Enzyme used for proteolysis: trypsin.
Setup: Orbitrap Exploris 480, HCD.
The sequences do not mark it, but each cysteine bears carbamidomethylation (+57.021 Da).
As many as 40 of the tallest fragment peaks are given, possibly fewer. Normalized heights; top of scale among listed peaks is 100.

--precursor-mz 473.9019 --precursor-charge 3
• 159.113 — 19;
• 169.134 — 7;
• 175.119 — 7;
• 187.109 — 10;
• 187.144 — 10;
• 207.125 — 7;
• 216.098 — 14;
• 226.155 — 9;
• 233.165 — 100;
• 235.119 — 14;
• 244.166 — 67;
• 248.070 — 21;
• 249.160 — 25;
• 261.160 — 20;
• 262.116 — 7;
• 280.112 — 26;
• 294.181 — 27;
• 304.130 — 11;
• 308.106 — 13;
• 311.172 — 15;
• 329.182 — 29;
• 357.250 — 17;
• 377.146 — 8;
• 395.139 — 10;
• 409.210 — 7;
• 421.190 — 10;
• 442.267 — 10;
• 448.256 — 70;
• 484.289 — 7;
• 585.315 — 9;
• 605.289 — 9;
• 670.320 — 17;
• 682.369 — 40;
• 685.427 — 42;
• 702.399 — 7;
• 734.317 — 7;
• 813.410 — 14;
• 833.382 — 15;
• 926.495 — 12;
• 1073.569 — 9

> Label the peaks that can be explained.
y2 (294.181); y4 (448.256); y5 (585.315); y6 (682.369); y7 (813.410); y8 (926.495); y9 (1073.569); b2 (187.109); a2 (159.113); SCF internal (395.139); CFL internal (421.190)

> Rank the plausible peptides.
VSCFLMPHPGFK (secure, 99%)